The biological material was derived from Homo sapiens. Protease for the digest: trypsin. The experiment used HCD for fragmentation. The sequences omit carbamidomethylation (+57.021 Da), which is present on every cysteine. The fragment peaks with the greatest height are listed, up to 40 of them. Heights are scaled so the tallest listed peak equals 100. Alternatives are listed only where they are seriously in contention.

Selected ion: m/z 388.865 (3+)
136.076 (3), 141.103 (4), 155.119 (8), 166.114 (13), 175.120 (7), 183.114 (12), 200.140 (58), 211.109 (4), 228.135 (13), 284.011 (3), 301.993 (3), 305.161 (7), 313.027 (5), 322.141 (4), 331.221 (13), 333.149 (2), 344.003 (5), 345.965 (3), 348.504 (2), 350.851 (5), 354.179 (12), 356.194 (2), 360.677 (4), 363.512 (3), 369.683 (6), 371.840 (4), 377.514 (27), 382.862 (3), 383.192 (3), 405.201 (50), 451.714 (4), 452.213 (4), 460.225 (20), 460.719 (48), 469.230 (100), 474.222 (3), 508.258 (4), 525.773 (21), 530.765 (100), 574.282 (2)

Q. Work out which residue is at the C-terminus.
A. Arginine, i.e. R.

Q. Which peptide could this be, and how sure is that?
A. NLQAQ(deam)YDRR [99%]

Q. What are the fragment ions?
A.
  136.076 imm Y
  166.114 y2++
  175.120 y1
  200.140 a2
  211.109 b2-NH3
  228.135 b2
  305.161 y4++
  331.221 y2
  350.851 y8+++
  356.194 b3
  360.677 y5-H2O++
  369.683 y5++
  382.862 precursor-H2O+++
  383.192 precursor-NH3+++
  405.201 y6++
  460.225 y7-H2O++
  460.719 y7-NH3++
  469.230 y7++
  525.773 y8++